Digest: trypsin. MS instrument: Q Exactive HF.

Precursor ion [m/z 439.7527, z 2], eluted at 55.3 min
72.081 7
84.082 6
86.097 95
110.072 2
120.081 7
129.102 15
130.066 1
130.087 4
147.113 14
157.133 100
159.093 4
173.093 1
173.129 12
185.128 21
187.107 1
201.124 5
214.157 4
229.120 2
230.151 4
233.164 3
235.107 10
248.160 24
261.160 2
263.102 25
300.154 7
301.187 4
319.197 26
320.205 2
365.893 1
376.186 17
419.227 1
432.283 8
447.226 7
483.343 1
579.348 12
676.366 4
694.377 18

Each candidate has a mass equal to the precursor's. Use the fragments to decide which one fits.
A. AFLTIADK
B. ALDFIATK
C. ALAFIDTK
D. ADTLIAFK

Best fit: B

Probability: 99%
Peak annotations: 84.082 is immonium K-NH3, 86.097 is immonium L/I, 120.081 is immonium F, 129.102 is y1-H2O, 130.087 is y1-NH3, 147.113 is y1, 157.133 is a2, 173.093 is internal AT, 185.128 is b2, 201.124 is internal LD-CO, 229.120 is internal LD, 230.151 is y2-H2O, 233.164 is internal FI-CO, 235.107 is internal DF-CO, 248.160 is y2, 261.160 is internal FI, 263.102 is internal DF, 300.154 is b3, 301.187 is y3-H2O, 319.197 is y3, 376.186 is internal LDF, 419.227 is a4, 432.283 is y4, 447.226 is b4, 579.348 is y5, 676.366 is y6-H2O, 694.377 is y6